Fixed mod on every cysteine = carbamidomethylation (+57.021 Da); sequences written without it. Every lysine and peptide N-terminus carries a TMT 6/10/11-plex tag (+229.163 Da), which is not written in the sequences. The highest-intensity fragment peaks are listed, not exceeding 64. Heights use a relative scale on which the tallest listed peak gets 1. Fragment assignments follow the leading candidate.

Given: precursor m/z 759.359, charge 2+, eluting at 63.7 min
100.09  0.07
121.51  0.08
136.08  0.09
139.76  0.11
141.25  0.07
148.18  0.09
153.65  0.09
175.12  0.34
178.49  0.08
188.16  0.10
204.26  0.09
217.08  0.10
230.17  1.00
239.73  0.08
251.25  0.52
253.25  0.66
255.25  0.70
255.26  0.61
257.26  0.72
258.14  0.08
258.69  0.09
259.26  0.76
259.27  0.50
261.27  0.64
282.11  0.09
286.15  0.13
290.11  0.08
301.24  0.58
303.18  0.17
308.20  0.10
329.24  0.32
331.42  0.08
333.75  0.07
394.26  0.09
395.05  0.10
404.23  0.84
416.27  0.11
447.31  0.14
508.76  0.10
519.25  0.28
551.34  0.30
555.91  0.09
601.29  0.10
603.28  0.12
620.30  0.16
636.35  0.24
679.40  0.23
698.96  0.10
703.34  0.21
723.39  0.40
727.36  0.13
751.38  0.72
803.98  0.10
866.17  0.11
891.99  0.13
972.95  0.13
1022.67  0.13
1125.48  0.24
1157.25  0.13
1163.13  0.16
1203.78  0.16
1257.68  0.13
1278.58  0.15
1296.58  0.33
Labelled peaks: 175.12 y1 +R, 303.18 y2 +Q, 404.23 y3 +T, 519.25 y4 +D, 620.30 y5 +T, 329.24 b1 +V, 416.27 b2 +S, 636.35 b4 +YG, 751.38 b5 +D, 286.15 y2-NH3, 603.28 y5-NH3, 703.34 y6-CH4SO, 1125.48 y10-CH4SO, 301.24 a1, 551.34 a3, 723.39 a5, 727.36 parent-CH4SO(2+), 136.08 Y immonium, 230.17 tag ion
Assignment: VSYGDM(+15.99)TDTQR
Confidence: very strong
Theoretical neutral mass: 1516.7031 Da
Intensity explained: 41%
From protein: Tetraspanin-18 (MGAL_10B049600, A0A8B6H2G9)
Residues: 418-428
Peptide ends: one end was not made by the enzyme

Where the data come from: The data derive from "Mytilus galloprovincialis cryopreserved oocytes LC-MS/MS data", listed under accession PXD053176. The sample under study is from Mytilus galloprovincialis. Experimental condition: material: oocytes; multiplexed conditions: seawater control, DMSO 1.5 M, ethylene glycol 1.5 M, each cryoprotectant with flash freezing or monitored slow freezing; fraction: 2. Proteins were digested with trypsin. Data acquired on LTQ Orbitrap Elite.